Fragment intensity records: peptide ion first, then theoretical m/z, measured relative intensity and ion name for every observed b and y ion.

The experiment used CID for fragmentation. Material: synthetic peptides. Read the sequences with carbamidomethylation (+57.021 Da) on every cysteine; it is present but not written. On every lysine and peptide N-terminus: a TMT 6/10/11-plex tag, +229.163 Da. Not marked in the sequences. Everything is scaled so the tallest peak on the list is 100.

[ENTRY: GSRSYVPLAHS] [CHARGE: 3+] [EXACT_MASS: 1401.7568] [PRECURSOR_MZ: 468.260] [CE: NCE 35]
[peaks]
243.109;3 y2
390.714;1 b5^2
427.230;2 y4
440.248;6 b6^2
488.774;3 b7^2
524.283;2 y5
545.316;14 b8^2
580.835;100 b9^2
649.364;1 b10^2
879.489;1 b6

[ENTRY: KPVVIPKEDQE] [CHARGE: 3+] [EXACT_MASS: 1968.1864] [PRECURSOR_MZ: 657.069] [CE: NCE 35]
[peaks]
294.218;21 b1^2
342.744;3 b2^2
392.278;34 b3^2
441.812;100 b4^2
487.753;13 y6^2
498.355;100 b5^2
544.295;8 y7^2
587.428;26 b1
643.364;8 y9^2
691.890;3 y10^2
725.510;8 b7^2
783.549;5 b3
790.031;3 b8^2
847.545;16 b9^2
877.446;3 y5
882.618;16 b4
911.574;3 b10^2
974.499;90 y6
995.702;18 b5
1087.583;13 y7
1186.652;5 y8
1382.773;13 y10

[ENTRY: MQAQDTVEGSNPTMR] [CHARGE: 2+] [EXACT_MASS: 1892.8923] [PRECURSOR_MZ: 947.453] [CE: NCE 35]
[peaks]
361.211;14 b1
489.269;24 b2
504.260;12 y4
560.306;14 b3
618.303;6 y5
688.365;17 b4
705.335;7 y6
762.356;61 y7
803.392;100 b5
891.399;20 y8
904.440;16 b6
990.467;9 y9
1003.508;20 b7
1091.515;94 y10
1132.551;43 b8
1189.572;8 b9
1206.542;18 y11
1276.604;7 b10
1334.600;11 y12
1390.647;20 b11
1405.638;19 y13
1533.696;10 y14
1588.747;2 b13
1719.788;6 b14

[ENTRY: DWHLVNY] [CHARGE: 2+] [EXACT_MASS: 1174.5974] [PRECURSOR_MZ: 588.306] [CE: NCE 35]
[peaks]
182.081;1 y1
296.124;21 y2
345.197;13 b1
391.213;100 b4^2
395.193;8 y3
440.748;67 b5^2
497.769;97 b6^2
508.277;5 y4
531.276;6 b2
645.336;2 y5
668.335;35 b3
781.419;44 b4
831.415;5 y6
880.488;66 b5

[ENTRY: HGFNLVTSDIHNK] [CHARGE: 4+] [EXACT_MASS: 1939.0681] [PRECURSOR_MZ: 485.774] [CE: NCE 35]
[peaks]
286.163;6 b3^2
314.192;11 y3^2
343.185;74 b4^2
348.528;2 y7^3
367.229;4 b1
370.734;53 y4^2
376.276;5 y1
381.550;3 y8^3
399.727;96 b5^2
419.245;2 y9^3
424.251;4 b2
428.248;4 y5^2
449.261;28 b6^2
457.259;3 y10^3
471.764;21 y6^2
490.319;13 y2
499.785;6 b7^2
522.288;100 y7^2
525.289;2 y12^3
543.301;1 b8^2
571.319;77 b3
600.814;19 b9^2
627.378;5 y3
628.364;23 y9^2
685.362;27 b4
798.446;7 b5
897.514;2 b6

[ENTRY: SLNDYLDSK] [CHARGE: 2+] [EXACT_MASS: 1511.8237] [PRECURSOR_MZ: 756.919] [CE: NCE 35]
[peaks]
317.202;7 b1
376.276;16 y1
430.286;7 b2
463.308;100 y2
544.329;11 b3
578.335;12 y3
659.356;88 b4
691.419;12 y4
822.419;12 b5
854.482;71 y5
935.504;13 b6
969.509;9 y6
1050.531;91 b7
1083.552;10 y7
1137.562;7 b8
1196.636;6 y8

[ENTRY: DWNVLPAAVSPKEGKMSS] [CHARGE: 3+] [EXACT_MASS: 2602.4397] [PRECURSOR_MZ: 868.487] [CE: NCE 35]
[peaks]
345.197;24 b1
531.276;11 b2
612.855;5 y7^2
645.319;51 b3
661.381;100 y8^2
681.380;7 y4
704.897;93 y9^2
738.402;38 y5
744.388;94 b4
754.431;26 y10^2
789.950;27 y11^2
825.468;17 y12^2
857.472;86 b5
873.995;24 y13^2
930.537;61 y14^2
933.530;26 b13^2
954.525;2 b6
962.041;3 b14^2
980.071;11 y15^2
1025.562;14 b7
1037.093;12 y16^2
1096.599;19 b8
1130.132;32 y17^2
1140.670;1 b15^2
1195.667;21 b9
1206.190;3 b16^2
1224.702;81 y7
1282.699;14 b10
1321.755;39 y8
1379.752;1 b11
1408.787;31 y9
1507.855;6 y10
1578.893;6 y11
1746.982;11 y13
1860.067;1 y14

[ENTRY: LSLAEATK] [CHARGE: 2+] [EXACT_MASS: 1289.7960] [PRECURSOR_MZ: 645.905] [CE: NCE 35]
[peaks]
343.254;58 b1
376.276;52 y1
430.286;46 b2
431.266;5 y6^2
477.323;36 y2
543.370;57 b3
548.361;92 y3
614.407;63 b4
677.403;51 y4
743.450;76 b5
748.440;79 y5
814.487;31 b6
861.524;38 y6
915.535;22 b7
948.556;100 y7

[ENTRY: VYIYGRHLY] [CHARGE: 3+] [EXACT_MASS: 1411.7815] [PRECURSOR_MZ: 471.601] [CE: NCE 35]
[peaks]
182.081;10 y1
295.165;12 y2
323.177;5 y5^2
329.239;5 b1
404.709;18 y6^2
432.224;1 y3
461.251;3 y7^2
491.290;17 b6^2
492.302;32 b2
559.819;100 b7^2
588.325;1 y4
605.386;36 b3
616.361;51 b8^2
645.347;29 y5
768.449;2 b4
808.410;16 y6
981.572;1 b6

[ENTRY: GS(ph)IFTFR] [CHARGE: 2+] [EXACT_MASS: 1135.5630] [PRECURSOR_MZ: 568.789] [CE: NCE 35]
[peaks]
175.119;19 y1
287.192;10 b1
322.187;35 y2
423.235;65 y3
454.190;29 b2
683.388;100 y5
714.343;45 b4
815.390;1 b5
850.386;3 y6
962.459;5 b6

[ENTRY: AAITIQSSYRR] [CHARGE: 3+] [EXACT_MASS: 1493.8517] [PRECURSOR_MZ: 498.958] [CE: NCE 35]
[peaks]
175.119;22 y1
247.645;1 y3^2
291.161;4 y4^2
301.207;6 b1
331.220;4 y2
334.677;9 y5^2
372.244;21 b2
398.707;12 y6^2
455.249;12 y7^2
485.328;47 b3
505.773;3 y8^2
562.315;9 y9^2
581.315;7 y4
586.376;100 b4
597.833;21 y10^2
660.877;91 b10^2
668.347;37 y5
699.460;32 b5
796.406;6 y6
827.519;6 b6
1001.583;1 b8
1164.646;1 b9

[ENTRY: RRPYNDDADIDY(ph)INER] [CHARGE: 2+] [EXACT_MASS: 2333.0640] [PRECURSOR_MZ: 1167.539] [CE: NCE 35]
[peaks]
386.271;1 b1
531.289;2 y4
542.372;5 b2
666.828;1 b9^2
774.318;41 y5
780.884;2 b11^2
802.489;1 b4
889.345;2 y6
916.531;12 b5
974.907;2 y15^2
1002.429;39 y7
1015.962;4 b14^2
1031.558;100 b6
1080.484;8 b15^2
1146.585;38 b7
1188.493;36 y9
1217.622;4 b8
1303.520;39 y10
1332.649;42 b9
1418.547;2 y11
1445.733;3 b10
1560.760;42 b11
1695.653;4 y13
1792.706;2 y14